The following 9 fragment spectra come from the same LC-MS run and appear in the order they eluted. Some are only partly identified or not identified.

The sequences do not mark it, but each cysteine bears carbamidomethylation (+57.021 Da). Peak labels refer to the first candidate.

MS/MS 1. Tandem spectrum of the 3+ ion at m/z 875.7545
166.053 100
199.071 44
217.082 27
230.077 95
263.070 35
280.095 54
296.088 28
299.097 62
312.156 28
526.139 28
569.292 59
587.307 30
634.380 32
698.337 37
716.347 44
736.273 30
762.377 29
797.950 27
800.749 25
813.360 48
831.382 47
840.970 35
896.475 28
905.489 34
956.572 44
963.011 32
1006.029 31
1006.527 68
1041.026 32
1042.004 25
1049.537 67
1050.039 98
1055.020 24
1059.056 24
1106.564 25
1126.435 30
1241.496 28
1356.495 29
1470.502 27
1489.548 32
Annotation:
* 634.38 = y5
* 956.57 = y8 +PPK
* 1055.02 = y18++
* 230.08 = b2 +ND
* 1106.56 = y9-NH3
* 840.97 = y15-H3PO4++
* 1006.03 = y18-H3PO4++
* 1049.54 = y19-H3PO4++
* 299.10 = b3-H2O
* 1006.53 = y18-H3PO4++ isotope
* 1050.04 = y19-H3PO4++ isotope
Match: NDSLSSDQSESVRPS(ph)PPKPHRPK (confidence 70%); else NDSLSSDQS(ph)ESVRPSPPKPHRPK (confidence 10%); else NDSLSSDQSES(ph)VRPSPPKPHRPK (confidence 5%)
The site of the modification is ambiguous.

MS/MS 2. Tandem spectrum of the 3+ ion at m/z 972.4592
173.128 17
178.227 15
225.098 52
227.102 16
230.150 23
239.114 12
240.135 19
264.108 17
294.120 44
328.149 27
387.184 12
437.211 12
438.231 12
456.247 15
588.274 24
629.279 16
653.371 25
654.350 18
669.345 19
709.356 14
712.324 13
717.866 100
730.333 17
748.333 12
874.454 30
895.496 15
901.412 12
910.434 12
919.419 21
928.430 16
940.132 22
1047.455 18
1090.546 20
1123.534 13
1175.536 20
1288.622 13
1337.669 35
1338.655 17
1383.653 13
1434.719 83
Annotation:
* 653.37 = y5
* 895.50 = y7 +EL
* 1337.67 = y11
* 669.35 = y11++
* 1434.72 = y12 +P
* 717.87 = y12++
* 225.10 = b2 +SH
* 748.33 = b7
* 709.36 = y12-NH3++
* 294.12 = b3-H2O
* 629.28 = b6-H2O
* 730.33 = b7-H2O
* 928.43 = b9-H3PO4
* 1383.65 = b13-H3PO4
* 227.10 = internal-PE
* 230.15 = internal-TK
* 239.11 = internal-TH
* 328.15 = internal-PET
* 437.21 = internal-PTHT
* 456.25 = internal-PETK
Match: SHSPTHTPT(ph)PETKPPTEDELHQQIK (confidence 65%); else SHS(ph)PTHTPTPETKPPTEDELHQQIK (confidence 15%); else SHSPTHTPTPET(ph)KPPTEDELHQQIK (confidence 5%); else something unlisted (confidence 15%)
The site of the modification is ambiguous.

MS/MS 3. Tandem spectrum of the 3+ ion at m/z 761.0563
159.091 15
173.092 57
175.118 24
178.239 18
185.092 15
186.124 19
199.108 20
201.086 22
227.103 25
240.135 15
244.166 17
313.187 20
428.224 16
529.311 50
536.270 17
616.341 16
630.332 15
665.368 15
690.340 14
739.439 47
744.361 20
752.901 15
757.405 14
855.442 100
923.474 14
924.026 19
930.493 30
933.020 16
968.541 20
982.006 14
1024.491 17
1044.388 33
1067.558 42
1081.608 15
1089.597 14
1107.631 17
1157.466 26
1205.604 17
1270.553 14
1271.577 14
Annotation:
* 529.31 = y4
* 739.44 = y6 +PL
* 1205.60 = y10
* 173.09 = b2 +TA
* 313.19 = y5-NH3++
* 1107.63 = y10-H3PO4
Match: TAFPSKLETTPTTS(ph)PLPERK (confidence 50%); else something unlisted (confidence 50%)

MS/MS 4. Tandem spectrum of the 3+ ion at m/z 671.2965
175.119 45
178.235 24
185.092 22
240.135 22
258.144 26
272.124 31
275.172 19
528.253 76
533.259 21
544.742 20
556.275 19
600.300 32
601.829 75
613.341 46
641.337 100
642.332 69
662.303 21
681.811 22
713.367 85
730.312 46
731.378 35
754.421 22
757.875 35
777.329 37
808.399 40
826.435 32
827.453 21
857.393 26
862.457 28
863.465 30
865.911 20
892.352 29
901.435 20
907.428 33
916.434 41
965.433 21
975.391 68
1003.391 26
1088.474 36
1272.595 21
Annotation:
* 275.17 = y2 +QK
* 533.26 = y4 +EE
* 662.30 = y5 +E
* 777.33 = y6 +D
* 892.35 = y7 +D
* 185.09 = b2 +(ac)-AA
* 272.12 = b5++ +DDK
* 826.44 = b8 +VAI
* 258.14 = y2-NH3
* 975.39 = y8-H3PO4
* 1088.47 = y9-H3PO4
* 544.74 = y9-H3PO4++
* 1272.60 = y11-H3PO4
Match: (ac)-AADDKVAILT(ph)DDEEEQK (confidence 98%)
PTMs: acetylation on the N-terminus and phosphorylation on T10

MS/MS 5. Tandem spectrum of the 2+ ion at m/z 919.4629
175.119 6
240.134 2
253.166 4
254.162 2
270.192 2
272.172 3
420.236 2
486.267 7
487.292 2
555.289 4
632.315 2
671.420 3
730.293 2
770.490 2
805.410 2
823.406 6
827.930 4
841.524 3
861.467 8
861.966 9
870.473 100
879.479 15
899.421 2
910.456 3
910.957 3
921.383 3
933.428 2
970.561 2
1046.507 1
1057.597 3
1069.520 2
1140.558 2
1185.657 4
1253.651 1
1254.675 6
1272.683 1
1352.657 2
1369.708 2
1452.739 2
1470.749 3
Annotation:
* 175.12 = y1 +R
* 487.29 = y4 +QAI
* 671.42 = y6 +AI
* 770.49 = y7 +V
* 841.52 = y8 +A
* 970.56 = y9 +E
* 1057.60 = y10 +S
* 1185.66 = y11 +Q
* 1352.66 = y12 +S(ph)
* 270.19 = b2 +LR
* 486.27 = b4 +TD
* 1254.68 = y12-H3PO4
* 1369.71 = y13-H3PO4
* 1470.75 = y14-H3PO4
* 253.17 = b2-NH3
* 555.29 = b5-H3PO4
* 899.42 = b8-H3PO4
* 1069.52 = b10-H3PO4
* 1140.56 = b11-H3PO4
* 1253.65 = b12-H3PO4
* 1452.74 = b14-H3PO4
* 823.41 = b15-H2O++
* 870.47 = parent-H3PO4++
* 910.46 = parent-H2O++
* 910.96 = parent-NH3++
Match: LRTDS(ph)QSEAVAIQAIR (confidence 99%)
PTMs: phosphorylation on S5

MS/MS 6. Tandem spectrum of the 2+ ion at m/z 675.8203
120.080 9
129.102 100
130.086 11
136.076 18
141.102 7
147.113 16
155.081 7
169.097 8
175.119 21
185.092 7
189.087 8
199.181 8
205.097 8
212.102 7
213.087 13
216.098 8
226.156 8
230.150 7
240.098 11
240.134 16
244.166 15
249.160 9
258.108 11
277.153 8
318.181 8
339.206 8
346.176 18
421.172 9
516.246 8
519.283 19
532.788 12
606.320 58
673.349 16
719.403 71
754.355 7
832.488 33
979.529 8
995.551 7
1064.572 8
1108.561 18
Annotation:
* 175.12 = y1 +R
* 519.28 = y5
* 606.32 = y6 +S
* 719.40 = y7 +L
* 832.49 = y8 +L
* 995.55 = y9 +Y
* 189.09 = b2 +ST
* 1064.57 = y10-H3PO4
* 532.79 = y10-H3PO4++
* 258.11 = b3-H3PO4
* 421.17 = b4-H3PO4
* 249.16 = internal-YL-CO
* 277.15 = internal-YL
* 136.08 = immonium Y
Match: STS(ph)YLLSSSAVR (confidence 98%)
PTMs: phosphorylation on S3

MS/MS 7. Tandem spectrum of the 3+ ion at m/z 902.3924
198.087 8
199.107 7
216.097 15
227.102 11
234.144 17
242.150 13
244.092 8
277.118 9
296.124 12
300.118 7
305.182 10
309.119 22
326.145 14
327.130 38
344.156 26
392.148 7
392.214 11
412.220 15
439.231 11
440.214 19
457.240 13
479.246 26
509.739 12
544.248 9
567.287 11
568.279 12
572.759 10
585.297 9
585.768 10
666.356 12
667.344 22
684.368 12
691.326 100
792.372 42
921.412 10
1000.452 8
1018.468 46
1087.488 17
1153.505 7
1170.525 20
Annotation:
* 234.14 = y2 +SK
* 305.18 = y3 +A
* 392.21 = y4 +S
* 479.25 = y5 +S
* 691.33 = y7 +PD
* 792.37 = y8 +T
* 921.41 = y9 +E
* 1018.47 = y10 +P
* 509.74 = y10++
* 216.10 = b2 +QS
* 344.16 = b3 +Q
* 457.24 = b4 +I
* 585.30 = b5 +Q
* 684.37 = b6 +V
* 1000.45 = y10-H2O
* 1087.49 = y11-H3PO4
* 544.25 = y11-H3PO4++
* 198.09 = b2-H2O
* 326.15 = b3-H2O
* 327.13 = b3-NH3
* 439.23 = b4-H2O
* 440.21 = b4-NH3
* 567.29 = b5-H2O
* 568.28 = b5-NH3
* 666.36 = b6-H2O
* 667.34 = b6-NH3
* 199.11 = internal-TP
* 227.10 = internal-PE
* 242.15 = internal-QI
* 244.09 = internal-DGA
* 277.12 = internal-FE
* 300.12 = internal-PDS
* 392.15 = internal-FED
Match: QSQIQVFEDGADTTS(ph)PETPDSSASK (confidence 98%)
PTMs: phosphorylation on S15

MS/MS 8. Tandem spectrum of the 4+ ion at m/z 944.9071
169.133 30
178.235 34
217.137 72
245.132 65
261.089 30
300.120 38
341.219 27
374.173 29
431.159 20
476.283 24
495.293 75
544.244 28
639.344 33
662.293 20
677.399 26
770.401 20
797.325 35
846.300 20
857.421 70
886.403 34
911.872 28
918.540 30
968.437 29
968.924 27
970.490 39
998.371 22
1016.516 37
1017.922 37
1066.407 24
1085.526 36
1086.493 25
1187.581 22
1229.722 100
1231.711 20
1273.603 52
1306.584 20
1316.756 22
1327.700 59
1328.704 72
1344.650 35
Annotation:
* 476.28 = y4
* 639.34 = y5 +Y
* 770.40 = y6 +M
* 857.42 = y7 +S
* 970.49 = y8 +I
* 1085.53 = y9 +D
* 1273.60 = y11 +ST
* 1344.65 = y12 +A
* 1066.41 = b22++
* 544.24 = b6-H3PO4
* 998.37 = b10-H3PO4
* 846.30 = b16-H2O++
* 911.87 = b19-H3PO4++
Match: S(ph)SSRGSSEAS(ph)PSRDASPGGPGGPGFASTDISMYTLSR (confidence 10%); else SSS(ph)RGSSEAS(ph)PSRDASPGGPGGPGFASTDISMYTLSR (confidence 10%); else SSSRGS(ph)SEAS(ph)PSRDASPGGPGGPGFASTDISMYTLSR (confidence 10%); else SS(ph)SRGSSEAS(ph)PSRDASPGGPGGPGFASTDISMYTLSR (confidence 10%); else something unlisted (confidence 60%)
The site of the modification is ambiguous.

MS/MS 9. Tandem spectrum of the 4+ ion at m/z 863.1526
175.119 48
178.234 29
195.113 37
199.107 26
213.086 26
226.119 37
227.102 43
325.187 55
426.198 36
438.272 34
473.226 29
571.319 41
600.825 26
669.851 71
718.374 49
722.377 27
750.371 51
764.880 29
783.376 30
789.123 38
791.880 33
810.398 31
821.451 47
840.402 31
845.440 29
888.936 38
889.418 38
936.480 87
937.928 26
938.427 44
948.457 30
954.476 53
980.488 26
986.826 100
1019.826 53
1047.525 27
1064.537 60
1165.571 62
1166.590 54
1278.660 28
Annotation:
* 175.12 = y1 +R
* 821.45 = y6
* 936.48 = y7 +D
* 1064.54 = y8 +Q
* 1165.57 = y9 +T
* 1278.66 = y10 +L
* 810.40 = y13++ +PED
* 980.49 = y17-H3PO4++
Match: GAAPPPAAS(ph)GHRELALSS(ph)PEDLTQDFEELKR (confidence 50%); else GAAPPPAAS(ph)GHRELALS(ph)SPEDLTQDFEELKR (confidence 20%); else GAAPPPAASGHRELALS(ph)S(ph)PEDLTQDFEELKR (confidence 15%)
The site of the modification is ambiguous.

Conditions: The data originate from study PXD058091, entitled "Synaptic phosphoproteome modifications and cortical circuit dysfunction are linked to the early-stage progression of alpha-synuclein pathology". Biological source: Mus musculus. Conditions of this sample: strain: C57; material: sensorimotor cortex homogenate; treatment: alpha-synuclein preformed fibrils; time: 3 months post-injection; extract: phosphopeptide enrichment (PolyMAC). enzyme=trypsin. Recorded with HCD fragmentation (instrument: Orbitrap Fusion Lumos).